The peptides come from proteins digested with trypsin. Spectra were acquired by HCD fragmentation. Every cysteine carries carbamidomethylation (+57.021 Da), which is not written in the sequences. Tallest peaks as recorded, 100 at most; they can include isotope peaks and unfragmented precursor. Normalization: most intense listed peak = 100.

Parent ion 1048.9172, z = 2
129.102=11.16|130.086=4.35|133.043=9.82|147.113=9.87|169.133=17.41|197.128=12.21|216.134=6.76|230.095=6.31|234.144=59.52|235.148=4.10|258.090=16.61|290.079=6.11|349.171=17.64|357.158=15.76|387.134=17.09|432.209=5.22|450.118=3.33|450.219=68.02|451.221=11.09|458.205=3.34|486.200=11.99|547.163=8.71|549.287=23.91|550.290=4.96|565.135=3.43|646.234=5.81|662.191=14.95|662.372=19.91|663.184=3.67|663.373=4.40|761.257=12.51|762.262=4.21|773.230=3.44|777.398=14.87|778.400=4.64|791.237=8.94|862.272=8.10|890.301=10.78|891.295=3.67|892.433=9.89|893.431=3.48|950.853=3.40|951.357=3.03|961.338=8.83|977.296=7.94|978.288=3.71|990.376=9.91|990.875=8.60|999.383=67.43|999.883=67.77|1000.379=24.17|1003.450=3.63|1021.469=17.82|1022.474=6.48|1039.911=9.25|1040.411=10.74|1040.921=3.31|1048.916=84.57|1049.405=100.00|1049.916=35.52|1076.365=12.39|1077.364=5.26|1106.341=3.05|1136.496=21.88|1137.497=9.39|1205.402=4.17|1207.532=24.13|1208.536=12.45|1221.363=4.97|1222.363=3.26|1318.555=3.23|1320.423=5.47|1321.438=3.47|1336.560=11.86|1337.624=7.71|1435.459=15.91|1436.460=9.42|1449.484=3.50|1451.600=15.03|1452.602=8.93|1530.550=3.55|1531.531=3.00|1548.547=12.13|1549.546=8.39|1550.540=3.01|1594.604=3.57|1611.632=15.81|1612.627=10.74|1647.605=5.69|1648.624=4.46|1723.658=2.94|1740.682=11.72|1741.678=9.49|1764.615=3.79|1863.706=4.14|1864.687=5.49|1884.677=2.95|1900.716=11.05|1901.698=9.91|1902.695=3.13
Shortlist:
1. VPCECDEADEDDLVTDSK - confident, 99%
Molecular formula: C82H129N21O39S2
Matched intensity: 81%
Bonds covered: 17 of 17
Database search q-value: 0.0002
Observed mass: 2095.820 Da
Order not shown by the fragments: none
Explained peaks: y1-H2O (129.102), y1-NH3 (130.086), imm. C(cam) (133.043), y1 (147.113), a2 (169.133), b2 (197.128), y2-H2O (216.134), internal-PC-CO (230.095), y2 (234.144), y2 13C (235.148), internal-PC (258.090), internal-CE (290.079), y3 (349.171), b3 (357.158), internal-PCE (387.134), y4-H2O (432.209), y4 (450.219), y4 13C (451.221), a4 (458.205), b4 (486.200), internal-PCEC (547.163), y5 (549.287), y5 13C (550.290), internal-CECD (565.135), b5 (646.234), internal-PCECD (662.191), y6 (662.372), y6 13C (663.373), b6 (761.257), b6 13C (762.262), y7 (777.398), y7 13C (778.400), internal-PCECDE (791.237), b7 (890.301), y8 (892.433), y8 13C (893.431), y16++ (950.853), y16++ 13C (951.357), b8 (961.338), y17-H2O++ (990.376), y17-H2O++ 13C (990.875), y17++ (999.383), y17++ 13C (999.883), y17++ 13C2 (1000.379), y9-H2O (1003.450), y9 (1021.469), y9 13C (1022.474), precursor-H2O++ (1039.911), precursor-H2O++ 13C (1040.411), precursor-H2O++ 13C2 (1040.921), precursor++ (1048.916), b9 (1076.365), b9 13C (1077.364), y10 (1136.496), y10 13C (1137.497), b10 (1205.402), y11 (1207.532), y11 13C (1208.536), y12-H2O (1318.555), b11 (1320.423), b11 13C (1321.438), b12 (1435.459), b12 13C (1436.460), y13 (1451.600), y13 13C (1452.602), b13 (1548.547), b13 13C (1549.546), b13 13C2 (1550.540), y14-NH3 (1594.604), y14 (1611.632), y14 13C (1612.627), b14 (1647.605), y15 (1740.682), y15 13C (1741.678), y16 (1900.716)